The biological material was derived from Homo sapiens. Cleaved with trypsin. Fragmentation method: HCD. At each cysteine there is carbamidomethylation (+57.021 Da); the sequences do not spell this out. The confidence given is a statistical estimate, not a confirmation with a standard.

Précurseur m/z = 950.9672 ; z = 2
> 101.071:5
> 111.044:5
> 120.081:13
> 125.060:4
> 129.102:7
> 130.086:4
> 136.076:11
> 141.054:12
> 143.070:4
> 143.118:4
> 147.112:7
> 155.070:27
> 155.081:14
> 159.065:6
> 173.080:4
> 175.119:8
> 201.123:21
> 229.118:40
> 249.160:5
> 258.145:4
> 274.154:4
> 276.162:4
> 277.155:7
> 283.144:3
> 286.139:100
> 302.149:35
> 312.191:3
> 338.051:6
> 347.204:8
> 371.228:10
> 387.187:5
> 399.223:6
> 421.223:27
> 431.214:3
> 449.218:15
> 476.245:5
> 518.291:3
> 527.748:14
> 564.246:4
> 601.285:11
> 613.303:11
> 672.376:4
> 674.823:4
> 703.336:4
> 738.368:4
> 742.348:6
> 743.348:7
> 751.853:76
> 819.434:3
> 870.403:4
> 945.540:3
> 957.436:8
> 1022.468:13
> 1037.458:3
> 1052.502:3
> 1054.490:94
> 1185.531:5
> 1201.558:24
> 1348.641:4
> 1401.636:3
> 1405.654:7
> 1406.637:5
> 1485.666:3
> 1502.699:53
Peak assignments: y1 +R (175.119); y3 +AT (347.204); y4 +E (476.245); y5 +H (613.303); y6 +E (742.348); y7 +Q (870.403); y8 +S (957.436); y9 +P (1054.490); y9++ (527.748); y10 +F (1201.558); y10++ (601.285); y11++ +F (674.823); y12 +G (1405.654); y13 +P (1502.699); y13++ (751.853); b2 +DL (229.118); b3 +G (286.139); b4 +L (399.223); y9-NH3 (1037.458); y13-NH3 (1485.666); a2 (201.123); a3 (258.145); a4 (371.228); PG internal (155.081); PGF internal (302.149); PGFF internal (449.218); imm Q (101.071); imm F (120.081)
Match: DLGLPGFFPSQEHEATR - very high, 99%
Mods: none | Formula: C85H125N23O27 | Monoisotopic mass: 1899.9115 Da | Share of listed intensity explained: 73% | Source protein: Protein SPMIP9 (SPMIP9, Q96LM6) | Order taken from the database: D1-L2, A15-T16